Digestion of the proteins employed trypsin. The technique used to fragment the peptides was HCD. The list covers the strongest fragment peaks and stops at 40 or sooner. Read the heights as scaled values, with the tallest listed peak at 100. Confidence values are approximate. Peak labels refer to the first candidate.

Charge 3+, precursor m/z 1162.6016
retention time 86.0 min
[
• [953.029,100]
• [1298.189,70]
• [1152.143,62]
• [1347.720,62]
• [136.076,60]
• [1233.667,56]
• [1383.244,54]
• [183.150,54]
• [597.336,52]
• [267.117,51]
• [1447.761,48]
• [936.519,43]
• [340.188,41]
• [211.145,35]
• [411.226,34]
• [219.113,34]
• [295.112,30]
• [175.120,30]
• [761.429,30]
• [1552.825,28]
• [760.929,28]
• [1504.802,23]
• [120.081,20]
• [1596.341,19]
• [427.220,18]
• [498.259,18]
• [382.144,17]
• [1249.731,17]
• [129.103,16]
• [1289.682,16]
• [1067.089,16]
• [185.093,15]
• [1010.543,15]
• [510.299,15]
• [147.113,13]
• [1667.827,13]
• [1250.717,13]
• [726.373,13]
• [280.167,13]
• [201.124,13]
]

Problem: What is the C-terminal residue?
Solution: Arginine (R).

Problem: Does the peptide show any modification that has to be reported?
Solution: Negative.

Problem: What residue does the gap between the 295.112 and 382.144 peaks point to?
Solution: The separation is 87.032, consistent with serine (S) at residue mass 87.032.

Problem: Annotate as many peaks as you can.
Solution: y1 +R 175.120, y5 597.336, y6 +E 726.373, y8 +PL 936.519, y11 +SII 1249.731, y13^2 +RD 760.929, y17^2 953.029, y18^2 +D 1010.543, y19^2 +I 1067.089, y21^2 +GL 1152.143, y22^2 +Y 1233.667, y23^2 +E 1298.189, y24^2 +V 1347.720, y25^2 +A 1383.244, y26^2 +E 1447.761, y28^2 +PI 1552.825, y29^2 +S 1596.341, b2 +YM 295.112, b3 +S 382.144, y7-H2O^2 411.226, y23-NH3^2 1289.682, a2 267.117, int(PI-CO) 183.150, int(SP) 185.093, int(SI) 201.124, int(PI) 211.145, int(PIE) 340.188, int(SPIE) 427.220, imm Y 136.076, y13^2 13C 761.429

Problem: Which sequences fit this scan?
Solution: YMSPIEAVEYGLIDGVIDRDSIIPLEPVPER
Conf.: 99%